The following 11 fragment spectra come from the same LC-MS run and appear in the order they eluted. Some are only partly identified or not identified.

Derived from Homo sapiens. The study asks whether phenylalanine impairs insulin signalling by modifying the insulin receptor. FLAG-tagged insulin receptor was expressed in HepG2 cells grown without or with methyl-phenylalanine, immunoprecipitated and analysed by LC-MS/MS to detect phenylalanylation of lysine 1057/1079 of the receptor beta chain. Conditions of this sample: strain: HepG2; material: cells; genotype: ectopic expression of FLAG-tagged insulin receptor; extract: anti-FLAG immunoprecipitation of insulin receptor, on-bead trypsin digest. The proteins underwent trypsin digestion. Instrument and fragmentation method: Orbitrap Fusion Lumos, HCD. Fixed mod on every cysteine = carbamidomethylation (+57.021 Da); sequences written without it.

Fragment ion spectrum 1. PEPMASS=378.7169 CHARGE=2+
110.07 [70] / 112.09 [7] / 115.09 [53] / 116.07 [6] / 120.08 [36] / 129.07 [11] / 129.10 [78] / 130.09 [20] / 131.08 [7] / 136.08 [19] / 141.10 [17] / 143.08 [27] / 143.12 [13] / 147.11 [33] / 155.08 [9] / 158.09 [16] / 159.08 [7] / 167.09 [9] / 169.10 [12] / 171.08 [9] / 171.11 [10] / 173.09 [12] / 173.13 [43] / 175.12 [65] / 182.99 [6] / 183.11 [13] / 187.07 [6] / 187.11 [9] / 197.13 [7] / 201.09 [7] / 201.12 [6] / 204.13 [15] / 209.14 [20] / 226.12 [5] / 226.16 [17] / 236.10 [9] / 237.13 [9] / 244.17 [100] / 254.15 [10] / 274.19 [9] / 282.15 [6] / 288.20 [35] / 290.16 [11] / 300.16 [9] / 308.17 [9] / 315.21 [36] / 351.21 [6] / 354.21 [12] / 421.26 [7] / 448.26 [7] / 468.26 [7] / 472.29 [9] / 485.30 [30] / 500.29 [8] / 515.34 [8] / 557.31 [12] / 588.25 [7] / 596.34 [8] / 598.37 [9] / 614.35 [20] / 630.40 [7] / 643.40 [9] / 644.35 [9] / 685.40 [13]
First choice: no peptide assigned

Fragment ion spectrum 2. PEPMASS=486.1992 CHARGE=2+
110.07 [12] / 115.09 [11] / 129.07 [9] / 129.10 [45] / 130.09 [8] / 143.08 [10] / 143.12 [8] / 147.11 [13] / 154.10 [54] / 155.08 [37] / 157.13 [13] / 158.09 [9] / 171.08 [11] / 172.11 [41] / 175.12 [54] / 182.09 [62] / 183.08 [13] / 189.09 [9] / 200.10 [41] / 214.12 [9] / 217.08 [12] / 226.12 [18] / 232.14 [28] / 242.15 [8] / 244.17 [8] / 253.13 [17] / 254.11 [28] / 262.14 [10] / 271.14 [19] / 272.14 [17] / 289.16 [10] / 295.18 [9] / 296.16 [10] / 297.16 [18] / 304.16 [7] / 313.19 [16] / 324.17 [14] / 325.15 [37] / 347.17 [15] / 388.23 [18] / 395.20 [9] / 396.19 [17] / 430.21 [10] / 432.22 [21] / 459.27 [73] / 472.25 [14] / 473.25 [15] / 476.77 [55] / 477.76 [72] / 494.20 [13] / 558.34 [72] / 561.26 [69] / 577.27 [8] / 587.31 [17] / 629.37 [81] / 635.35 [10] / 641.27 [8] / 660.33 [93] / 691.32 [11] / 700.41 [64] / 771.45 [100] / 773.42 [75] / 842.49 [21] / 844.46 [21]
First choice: not identified

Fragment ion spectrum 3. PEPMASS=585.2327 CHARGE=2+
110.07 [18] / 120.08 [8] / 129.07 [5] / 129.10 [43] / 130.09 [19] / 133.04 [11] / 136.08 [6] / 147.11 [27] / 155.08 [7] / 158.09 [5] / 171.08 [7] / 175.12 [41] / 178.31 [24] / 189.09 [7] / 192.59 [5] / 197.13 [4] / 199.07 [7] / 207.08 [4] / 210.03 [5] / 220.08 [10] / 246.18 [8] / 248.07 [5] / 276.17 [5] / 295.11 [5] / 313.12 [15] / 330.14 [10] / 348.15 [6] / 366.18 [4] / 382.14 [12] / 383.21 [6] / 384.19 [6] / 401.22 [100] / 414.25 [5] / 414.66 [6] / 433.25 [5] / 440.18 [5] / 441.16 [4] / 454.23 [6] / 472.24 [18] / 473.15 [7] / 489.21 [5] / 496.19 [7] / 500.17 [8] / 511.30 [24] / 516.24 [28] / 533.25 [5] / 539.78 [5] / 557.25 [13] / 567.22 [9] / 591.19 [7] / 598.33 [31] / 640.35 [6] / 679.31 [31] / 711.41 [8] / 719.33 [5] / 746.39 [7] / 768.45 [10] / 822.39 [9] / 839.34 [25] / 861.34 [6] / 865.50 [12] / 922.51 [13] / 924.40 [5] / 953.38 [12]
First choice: ESNCYDPER (almost certain)
Calculated mass: 1168.4455 Da
Cleavages seen: 6 of 8
Protein: Clathrin heavy chain 1 (CLTC, Q00610)
Residues: 750-758
Order not shown by the fragments: E1-S2, P7-E8
Assigned peaks:
- 133.04: immonium C(cam)
- 136.08: immonium Y
- 158.09: y1-NH3
- 175.12: y1
- 189.09: a2
- 199.07: b2-H2O
- 313.12: b3-H2O
- 383.21: y3-H2O
- 384.19: y3-NH3
- 401.22: y3
- 473.15: b4-H2O
- 516.24: y4
- 679.31: y5
- 839.34: y6
- 953.38: y7

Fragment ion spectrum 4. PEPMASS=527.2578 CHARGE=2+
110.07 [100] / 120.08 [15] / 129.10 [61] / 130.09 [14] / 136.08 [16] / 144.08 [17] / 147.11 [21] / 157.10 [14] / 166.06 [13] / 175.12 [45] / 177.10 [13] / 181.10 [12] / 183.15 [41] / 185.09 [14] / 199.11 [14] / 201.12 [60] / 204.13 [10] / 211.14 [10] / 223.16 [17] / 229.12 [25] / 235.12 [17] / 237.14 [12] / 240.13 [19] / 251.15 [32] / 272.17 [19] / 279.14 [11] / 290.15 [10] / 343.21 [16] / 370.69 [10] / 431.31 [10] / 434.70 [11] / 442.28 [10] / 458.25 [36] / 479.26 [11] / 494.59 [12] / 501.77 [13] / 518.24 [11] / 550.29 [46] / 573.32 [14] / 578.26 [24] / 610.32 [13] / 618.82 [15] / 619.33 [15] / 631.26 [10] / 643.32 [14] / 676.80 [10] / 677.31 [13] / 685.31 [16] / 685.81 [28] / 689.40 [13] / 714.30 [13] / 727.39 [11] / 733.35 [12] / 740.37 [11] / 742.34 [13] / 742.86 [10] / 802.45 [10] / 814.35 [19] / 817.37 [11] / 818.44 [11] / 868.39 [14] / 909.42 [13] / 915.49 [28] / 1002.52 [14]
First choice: unknown
Some peaks fit a peptide that may have been co-isolated: DLLHPSPEEEKRK, 3+, precursor 526.62. Ions: y1 147.11, b2 229.12, y3 431.31, b4 479.26, y5 689.40, y6 818.44, y7 915.49, y8 1002.52

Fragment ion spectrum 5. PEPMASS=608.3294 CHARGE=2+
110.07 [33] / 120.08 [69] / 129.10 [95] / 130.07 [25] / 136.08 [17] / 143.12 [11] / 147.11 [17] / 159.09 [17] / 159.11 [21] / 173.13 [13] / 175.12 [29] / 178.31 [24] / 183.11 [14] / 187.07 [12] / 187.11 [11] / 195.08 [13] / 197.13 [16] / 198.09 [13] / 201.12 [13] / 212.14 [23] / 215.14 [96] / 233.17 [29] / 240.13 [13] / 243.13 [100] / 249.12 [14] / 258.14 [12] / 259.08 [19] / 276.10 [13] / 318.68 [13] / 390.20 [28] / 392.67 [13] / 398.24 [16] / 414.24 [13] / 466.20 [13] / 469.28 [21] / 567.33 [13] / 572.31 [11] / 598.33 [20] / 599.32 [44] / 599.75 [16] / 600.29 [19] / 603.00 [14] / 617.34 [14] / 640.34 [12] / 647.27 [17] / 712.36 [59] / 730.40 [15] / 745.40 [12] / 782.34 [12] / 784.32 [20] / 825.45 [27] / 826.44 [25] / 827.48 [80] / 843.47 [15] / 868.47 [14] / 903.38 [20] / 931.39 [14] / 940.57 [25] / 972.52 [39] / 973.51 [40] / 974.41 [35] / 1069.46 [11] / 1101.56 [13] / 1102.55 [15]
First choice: QM[Oxidation]LPLNTNIR (less likely)
Assigned peaks:
- 175.12: y1
- 259.08: b2-NH3
- 276.10: b2
- 414.24: y7^2
- 599.32: b5
- 617.34: y5
- 827.48: y7
- 940.57: y8

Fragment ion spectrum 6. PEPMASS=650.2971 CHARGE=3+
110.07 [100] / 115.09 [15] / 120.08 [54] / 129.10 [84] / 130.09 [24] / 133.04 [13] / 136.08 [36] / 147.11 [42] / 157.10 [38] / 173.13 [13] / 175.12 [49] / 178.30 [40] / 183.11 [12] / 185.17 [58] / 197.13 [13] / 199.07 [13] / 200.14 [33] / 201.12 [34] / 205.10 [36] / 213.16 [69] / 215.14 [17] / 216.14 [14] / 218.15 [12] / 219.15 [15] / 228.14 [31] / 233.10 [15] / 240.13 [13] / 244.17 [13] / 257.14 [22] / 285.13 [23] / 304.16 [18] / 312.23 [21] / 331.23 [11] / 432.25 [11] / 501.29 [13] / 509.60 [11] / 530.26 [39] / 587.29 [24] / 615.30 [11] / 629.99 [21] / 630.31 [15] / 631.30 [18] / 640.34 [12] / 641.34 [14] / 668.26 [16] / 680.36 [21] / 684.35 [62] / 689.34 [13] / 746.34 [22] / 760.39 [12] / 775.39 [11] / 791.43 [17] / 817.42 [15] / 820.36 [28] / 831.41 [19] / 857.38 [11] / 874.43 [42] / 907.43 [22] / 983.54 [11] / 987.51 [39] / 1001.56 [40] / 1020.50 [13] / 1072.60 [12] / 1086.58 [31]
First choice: unassigned

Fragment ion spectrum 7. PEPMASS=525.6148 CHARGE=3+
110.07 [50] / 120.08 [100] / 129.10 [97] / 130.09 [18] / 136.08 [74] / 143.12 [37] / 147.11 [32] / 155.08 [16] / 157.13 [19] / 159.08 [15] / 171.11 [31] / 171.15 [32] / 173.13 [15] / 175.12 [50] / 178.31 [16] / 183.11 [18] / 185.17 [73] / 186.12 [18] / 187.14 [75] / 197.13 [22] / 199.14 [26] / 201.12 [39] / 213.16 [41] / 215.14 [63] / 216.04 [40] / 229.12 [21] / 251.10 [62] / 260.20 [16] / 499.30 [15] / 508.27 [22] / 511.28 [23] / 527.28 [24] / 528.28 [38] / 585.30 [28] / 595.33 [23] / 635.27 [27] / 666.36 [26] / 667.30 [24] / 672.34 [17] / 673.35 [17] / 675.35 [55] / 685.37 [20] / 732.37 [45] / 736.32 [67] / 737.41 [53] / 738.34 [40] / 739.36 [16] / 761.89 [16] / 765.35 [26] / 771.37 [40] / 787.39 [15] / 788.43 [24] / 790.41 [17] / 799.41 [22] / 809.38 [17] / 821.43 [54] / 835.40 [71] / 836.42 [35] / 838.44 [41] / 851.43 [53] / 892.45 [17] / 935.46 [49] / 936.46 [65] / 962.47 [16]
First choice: unknown

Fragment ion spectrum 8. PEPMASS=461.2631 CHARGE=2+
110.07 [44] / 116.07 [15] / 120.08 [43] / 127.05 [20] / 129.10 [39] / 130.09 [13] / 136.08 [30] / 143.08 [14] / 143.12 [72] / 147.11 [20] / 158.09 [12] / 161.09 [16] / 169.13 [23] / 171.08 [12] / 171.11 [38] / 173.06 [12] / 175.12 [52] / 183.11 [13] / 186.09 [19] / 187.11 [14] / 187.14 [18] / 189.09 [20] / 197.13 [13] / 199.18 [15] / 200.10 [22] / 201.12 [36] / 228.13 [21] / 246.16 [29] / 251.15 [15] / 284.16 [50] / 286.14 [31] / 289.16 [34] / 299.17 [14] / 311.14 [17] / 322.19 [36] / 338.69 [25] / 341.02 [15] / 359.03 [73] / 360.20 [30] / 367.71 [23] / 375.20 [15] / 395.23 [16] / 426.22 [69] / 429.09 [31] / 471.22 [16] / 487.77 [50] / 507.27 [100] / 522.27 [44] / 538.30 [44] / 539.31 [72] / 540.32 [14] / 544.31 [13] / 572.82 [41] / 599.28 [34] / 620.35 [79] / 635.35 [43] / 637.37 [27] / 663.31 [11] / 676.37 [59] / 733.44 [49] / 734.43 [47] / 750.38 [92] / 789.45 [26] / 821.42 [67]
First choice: STLLFGQR (highly likely)
Calculated mass: 920.5080 Da
Cleavages seen: 5 of 7
Protein: Kinesin-1 heavy chain (KIF5B, P33176)
Residues: 314-321
Order not shown by the fragments: S1-T2, G6-Q7
Assigned peaks:
- 120.08: immonium F
- 158.09: y1-NH3
- 161.09: a2
- 171.08: b2-H2O
- 175.12: y1
- 189.09: b2
- 284.16: b3-H2O
- 360.20: y3
- 507.27: y4
- 544.31: b5-H2O
- 620.35: y5
- 733.44: y6
Likely also present: GDVQAQVGLGQLHLHGGR, 4+, precursor 461.25. Ions: b2 173.06, y3 289.16, y4 426.22, b5 471.22, y5 539.31, b6 599.28, y6 676.37, y7 789.45

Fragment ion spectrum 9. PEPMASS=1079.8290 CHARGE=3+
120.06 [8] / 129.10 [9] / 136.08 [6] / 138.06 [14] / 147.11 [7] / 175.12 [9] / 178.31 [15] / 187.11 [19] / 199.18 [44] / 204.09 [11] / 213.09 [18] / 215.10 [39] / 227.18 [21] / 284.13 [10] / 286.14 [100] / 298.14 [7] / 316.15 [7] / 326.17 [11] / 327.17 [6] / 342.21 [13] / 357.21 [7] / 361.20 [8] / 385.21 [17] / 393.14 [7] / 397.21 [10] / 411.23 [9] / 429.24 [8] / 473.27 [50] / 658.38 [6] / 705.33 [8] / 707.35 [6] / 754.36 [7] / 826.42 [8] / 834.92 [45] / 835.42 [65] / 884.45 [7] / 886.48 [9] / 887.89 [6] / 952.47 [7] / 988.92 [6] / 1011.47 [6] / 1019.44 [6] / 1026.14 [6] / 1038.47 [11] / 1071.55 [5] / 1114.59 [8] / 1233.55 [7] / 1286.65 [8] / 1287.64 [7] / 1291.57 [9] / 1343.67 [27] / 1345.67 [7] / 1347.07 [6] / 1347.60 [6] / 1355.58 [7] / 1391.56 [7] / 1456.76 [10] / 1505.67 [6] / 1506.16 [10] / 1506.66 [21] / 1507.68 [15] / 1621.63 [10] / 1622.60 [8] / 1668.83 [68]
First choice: no reliable match

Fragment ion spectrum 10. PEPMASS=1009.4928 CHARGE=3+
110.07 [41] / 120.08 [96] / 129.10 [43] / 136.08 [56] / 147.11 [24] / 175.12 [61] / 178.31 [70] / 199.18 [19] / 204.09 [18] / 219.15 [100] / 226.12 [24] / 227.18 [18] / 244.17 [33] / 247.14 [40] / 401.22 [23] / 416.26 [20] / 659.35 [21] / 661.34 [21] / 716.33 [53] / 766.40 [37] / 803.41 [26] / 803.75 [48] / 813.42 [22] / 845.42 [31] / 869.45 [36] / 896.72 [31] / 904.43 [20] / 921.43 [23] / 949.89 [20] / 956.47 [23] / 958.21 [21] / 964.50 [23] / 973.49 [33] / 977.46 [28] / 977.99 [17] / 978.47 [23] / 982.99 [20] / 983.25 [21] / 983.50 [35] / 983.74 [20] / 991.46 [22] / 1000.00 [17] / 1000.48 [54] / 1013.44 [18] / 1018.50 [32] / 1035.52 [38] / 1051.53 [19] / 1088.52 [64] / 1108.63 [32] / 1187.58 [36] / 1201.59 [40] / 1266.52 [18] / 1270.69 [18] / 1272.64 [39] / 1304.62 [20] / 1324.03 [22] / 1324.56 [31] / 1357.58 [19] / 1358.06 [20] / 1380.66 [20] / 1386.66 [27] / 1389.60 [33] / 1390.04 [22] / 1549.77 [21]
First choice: not identified

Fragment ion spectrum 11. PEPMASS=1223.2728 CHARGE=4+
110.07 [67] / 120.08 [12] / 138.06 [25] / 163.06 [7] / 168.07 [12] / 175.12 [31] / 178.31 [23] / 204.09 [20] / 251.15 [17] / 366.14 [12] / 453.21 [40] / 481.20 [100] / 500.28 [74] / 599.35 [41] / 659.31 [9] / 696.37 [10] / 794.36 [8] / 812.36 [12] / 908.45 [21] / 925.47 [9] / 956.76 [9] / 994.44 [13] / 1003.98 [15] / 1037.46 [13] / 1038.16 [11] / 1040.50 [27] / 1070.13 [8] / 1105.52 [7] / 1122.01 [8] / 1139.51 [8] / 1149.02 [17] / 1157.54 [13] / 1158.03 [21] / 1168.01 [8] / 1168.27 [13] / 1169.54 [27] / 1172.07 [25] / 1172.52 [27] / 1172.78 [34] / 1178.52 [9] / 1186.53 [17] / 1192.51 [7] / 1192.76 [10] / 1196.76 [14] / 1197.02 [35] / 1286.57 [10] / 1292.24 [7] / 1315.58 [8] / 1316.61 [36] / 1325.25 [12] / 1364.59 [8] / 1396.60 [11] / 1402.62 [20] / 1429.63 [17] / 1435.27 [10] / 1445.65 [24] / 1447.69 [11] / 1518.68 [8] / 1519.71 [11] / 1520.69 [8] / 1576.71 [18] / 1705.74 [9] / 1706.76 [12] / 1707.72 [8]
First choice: not identified